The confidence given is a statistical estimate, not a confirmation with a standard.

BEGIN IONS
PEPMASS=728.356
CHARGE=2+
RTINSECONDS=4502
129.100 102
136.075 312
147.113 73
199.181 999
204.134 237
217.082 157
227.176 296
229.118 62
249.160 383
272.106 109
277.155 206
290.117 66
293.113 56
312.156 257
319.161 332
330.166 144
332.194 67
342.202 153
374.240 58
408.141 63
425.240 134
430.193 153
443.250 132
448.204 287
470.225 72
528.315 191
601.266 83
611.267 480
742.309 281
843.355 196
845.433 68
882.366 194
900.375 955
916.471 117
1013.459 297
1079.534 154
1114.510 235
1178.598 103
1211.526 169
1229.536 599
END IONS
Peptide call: LIDTLGTMYEDGK
ID confidence: 99%
Close rivals: none
Modified residues: none; Molecular formula: C63H102N14O23S; Monoisotopic mass: 1454.6963 Da; Share of listed intensity explained: 82%; Source protein: Cytosol aminopeptidase (g.22071, A0A1B6F9Z0); Location: 500-512; Measured neutral mass: 1454.697 Da; Order taken from the database: none
Fragment ions: Imm-Y at 136.075, y1 at 147.113, a2 at 199.181, y2 at 204.134, internal DT at 217.082, b2 at 227.176, internal ID at 229.118, internal GTM-H2O at 272.106, internal GTM at 290.117, internal YE at 293.113, internal IDT-H2O at 312.156, y3 at 319.161, internal IDT at 330.166, b3 at 342.202, internal YED at 408.141, b4-H2O at 425.240, y4-H2O at 430.193, b4 at 443.250, y4 at 448.204, y5 at 611.267, y6 at 742.309, y7 at 843.355, y8-H2O at 882.366, y8 at 900.375, y9 at 1013.459, y10 at 1114.510, y11-H2O at 1211.526, y11 at 1229.536

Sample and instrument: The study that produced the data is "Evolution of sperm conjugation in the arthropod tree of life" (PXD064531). Sample details: organism: Cuerna striata; material: spermatostyles (pooled from several males); extract: SDS-PAGE gel slice, in-gel tryptic digest; fraction: gel slice 3. The proteins had been digested by trypsin. The peptides were measured on Orbitrap Fusion Lumos.